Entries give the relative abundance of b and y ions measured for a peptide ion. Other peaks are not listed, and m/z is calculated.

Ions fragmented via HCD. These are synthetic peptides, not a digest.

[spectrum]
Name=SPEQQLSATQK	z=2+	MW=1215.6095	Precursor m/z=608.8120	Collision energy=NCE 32
m/z | Relative intensity | ion
147.113 | 239 | y1
185.092 | 660 | b2
275.171 | 179 | y2
314.135 | 429 | b3
376.219 | 416 | y3
442.193 | 300 | b4
447.256 | 300 | y4
452.248 | 28 | y8^2
516.770 | 18 | y9^2
534.288 | 1000 | y5
565.296 | 950 | y10^2
570.252 | 260 | b5
647.372 | 827 | y6
683.336 | 172 | b6
770.368 | 59 | b7
775.431 | 618 | y7
841.405 | 46 | b8
903.489 | 535 | y8
942.453 | 28 | b9
1032.532 | 565 | y9
1129.585 | 24 | y10

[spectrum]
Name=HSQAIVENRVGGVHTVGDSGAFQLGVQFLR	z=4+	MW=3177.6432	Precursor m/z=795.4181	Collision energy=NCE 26
m/z | Relative intensity | ion
175.119 | 117 | y1
225.098 | 127 | b2
282.169 | 20 | y4^2
288.203 | 56 | y2
353.157 | 28 | b3
416.756 | 66 | y7^2
424.194 | 16 | b4
435.271 | 124 | y3
480.785 | 48 | y8^2
495.595 | 92 | b14^3
529.278 | 152 | b15^3
537.278 | 39 | b5
554.319 | 80 | y9^2
562.301 | 54 | b16^3
563.330 | 266 | y4
567.804 | 12 | b10^2
581.308 | 82 | b17^3
611.320 | 15 | y17^3
619.650 | 225 | b18^3
648.661 | 142 | b19^3
667.668 | 254 | b20^3
674.360 | 69 | b13^2
682.357 | 105 | y20^3
691.347 | 704 | b21^3
719.420 | 1000 | y6
740.370 | 320 | b22^3
742.889 | 99 | b14^2
765.389 | 49 | b7
783.056 | 705 | b23^3
793.413 | 60 | b15^2
797.423 | 35 | y15^2
805.428 | 34 | y23^3
820.751 | 220 | b24^3
832.504 | 486 | y7
839.758 | 131 | b25^3
842.948 | 55 | b16^2
871.458 | 29 | b17^2
879.432 | 21 | b8
915.467 | 30 | b27^3
916.476 | 22 | y17^2
928.972 | 67 | b18^2
960.562 | 229 | y8
964.490 | 45 | b28^3
985.525 | 40 | y28^3
1000.998 | 37 | b20^2
1014.535 | 45 | y29^3
1036.517 | 188 | b21^2
1107.631 | 150 | y9
1110.051 | 105 | b22^2
1174.081 | 71 | b23^2
1178.668 | 26 | y10
1235.690 | 50 | y11
1322.722 | 42 | y12
1494.770 | 75 | y14
1593.838 | 20 | y15

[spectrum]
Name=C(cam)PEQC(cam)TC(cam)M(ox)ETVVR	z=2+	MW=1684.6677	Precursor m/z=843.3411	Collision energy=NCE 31
m/z | Relative intensity | ion
175.119 | 375 | y1
258.091 | 389 | b2
274.187 | 290 | y2
373.256 | 252 | y3
387.133 | 1000 | b3
474.303 | 284 | y4
515.192 | 336 | b4
603.346 | 192 | y5
675.223 | 57 | b5
750.381 | 194 | y6
763.326 | 554 | y12^2
910.412 | 351 | y7
1011.460 | 530 | y8
1171.490 | 790 | y9
1299.549 | 336 | y10
1428.592 | 242 | y11

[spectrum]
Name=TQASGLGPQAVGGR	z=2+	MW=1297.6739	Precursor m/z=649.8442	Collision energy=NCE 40
m/z | Relative intensity | ion
175.119 | 484 | y1
230.114 | 1000 | b2
232.140 | 53 | y2
289.162 | 330 | y3
301.151 | 250 | b3
342.693 | 47 | y7^2
371.204 | 77 | y8^2
388.183 | 35 | b4
388.230 | 149 | y4
459.267 | 163 | y5
587.326 | 34 | y6
684.379 | 453 | y7
712.362 | 34 | b8
741.400 | 998 | y8
854.484 | 178 | y9
911.506 | 426 | y10
998.538 | 571 | y11
1069.575 | 807 | y12

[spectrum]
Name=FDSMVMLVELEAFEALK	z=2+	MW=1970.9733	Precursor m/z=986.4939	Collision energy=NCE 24
m/z | Relative intensity | ion
147.113 | 87 | y1
260.197 | 103 | y2
331.234 | 77 | y3
350.135 | 79 | b3
460.277 | 110 | y4
481.175 | 117 | b4
580.244 | 285 | b5
607.345 | 96 | y5
678.382 | 276 | y6
711.284 | 214 | b6
807.425 | 407 | y7
824.368 | 362 | b7
920.509 | 335 | y8
923.437 | 383 | b8
1049.551 | 1000 | y9
1148.620 | 786 | y10
1165.563 | 92 | b10
1261.704 | 475 | y11
1392.744 | 643 | y12
1491.813 | 116 | y13

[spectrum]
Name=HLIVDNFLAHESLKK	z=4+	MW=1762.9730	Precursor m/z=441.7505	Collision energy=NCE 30
m/z | Relative intensity | ion
147.113 | 791 | y1
251.150 | 750 | b2
275.208 | 64 | y2
364.234 | 1000 | b3
371.216 | 404 | y6^2
406.735 | 603 | y7^2
463.303 | 486 | b4
475.324 | 62 | y4
536.811 | 182 | y9^2
578.330 | 265 | b5
604.366 | 236 | y5
651.346 | 75 | y11^2
692.373 | 260 | b6
741.425 | 182 | y6
812.462 | 228 | y7

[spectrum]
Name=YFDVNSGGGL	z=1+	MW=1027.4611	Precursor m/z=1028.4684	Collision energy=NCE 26
m/z | Relative intensity | ion
189.123 | 31 | y2
246.145 | 27 | y3
303.166 | 136 | y4
311.139 | 166 | b2
390.198 | 229 | y5
426.166 | 859 | b3
504.241 | 1000 | y6
525.234 | 289 | b4
603.310 | 259 | y7
639.277 | 436 | b5
718.337 | 202 | y8
726.309 | 406 | b6
783.331 | 164 | b7
840.352 | 157 | b8
865.405 | 41 | y9
897.374 | 185 | b9

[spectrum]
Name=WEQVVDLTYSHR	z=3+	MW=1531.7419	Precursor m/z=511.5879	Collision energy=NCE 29
m/z | Relative intensity | ion
156.593 | 17 | y2^2
175.119 | 260 | y1
200.109 | 23 | y3^2
281.640 | 205 | y4^2
312.178 | 130 | y2
316.129 | 211 | b2
332.164 | 210 | y5^2
388.706 | 129 | y6^2
399.210 | 587 | y3
444.188 | 180 | b3
446.220 | 141 | y7^2
495.754 | 118 | y8^2
543.256 | 156 | b4
545.288 | 125 | y9^2
562.273 | 1000 | y4
609.317 | 68 | y10^2
642.325 | 63 | b5
663.321 | 931 | y5
673.839 | 105 | y11^2
757.352 | 136 | b6
776.405 | 270 | y6
891.432 | 581 | y7
990.500 | 389 | y8
1089.569 | 127 | y9